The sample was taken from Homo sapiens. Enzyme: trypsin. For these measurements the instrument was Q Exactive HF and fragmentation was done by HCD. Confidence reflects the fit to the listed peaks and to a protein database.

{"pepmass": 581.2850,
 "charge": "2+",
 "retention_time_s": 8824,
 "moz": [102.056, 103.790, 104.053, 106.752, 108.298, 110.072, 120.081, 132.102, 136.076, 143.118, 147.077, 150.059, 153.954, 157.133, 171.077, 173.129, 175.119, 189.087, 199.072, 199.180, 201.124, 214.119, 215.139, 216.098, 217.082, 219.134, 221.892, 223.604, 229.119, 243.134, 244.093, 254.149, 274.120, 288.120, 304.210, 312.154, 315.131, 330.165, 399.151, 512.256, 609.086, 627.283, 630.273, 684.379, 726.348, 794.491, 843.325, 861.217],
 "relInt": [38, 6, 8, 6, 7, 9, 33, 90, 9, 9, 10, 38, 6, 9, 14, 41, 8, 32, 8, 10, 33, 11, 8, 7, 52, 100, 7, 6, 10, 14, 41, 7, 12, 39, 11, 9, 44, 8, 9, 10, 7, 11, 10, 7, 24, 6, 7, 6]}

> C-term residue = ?
L/I = leucine or isoleucine.

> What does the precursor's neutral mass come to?
1160.555 Da, i.e. (m/z − 1.00728) × 2.

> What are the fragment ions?
imm. E (102.056) | y1 (132.102) | a2 (189.087) | b2-H2O (199.072) | y2-H2O (201.124) | internal-VN (214.119) | internal-LE-CO (215.139) | internal-NE-CO (216.098) | b2 (217.082) | y2 (219.134) | internal-LE (243.134) | internal-NE (244.093) | b3 (288.120) | internal-NEA (315.131) | y3-H2O (330.165) | b6 (630.273)

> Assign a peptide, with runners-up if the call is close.
TDAVNEALESL - high, 99%

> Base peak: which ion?
The peak at m/z 219.134 comes from y2, that is, the last 2 residues (SL), charge 1+.

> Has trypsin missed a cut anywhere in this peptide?
No, none.

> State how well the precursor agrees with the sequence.
The calculated m/z is 581.2853, so the error is -0.6 ppm.

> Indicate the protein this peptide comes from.
Utrophin (UTRN, P46939), residues 1266 to 1276.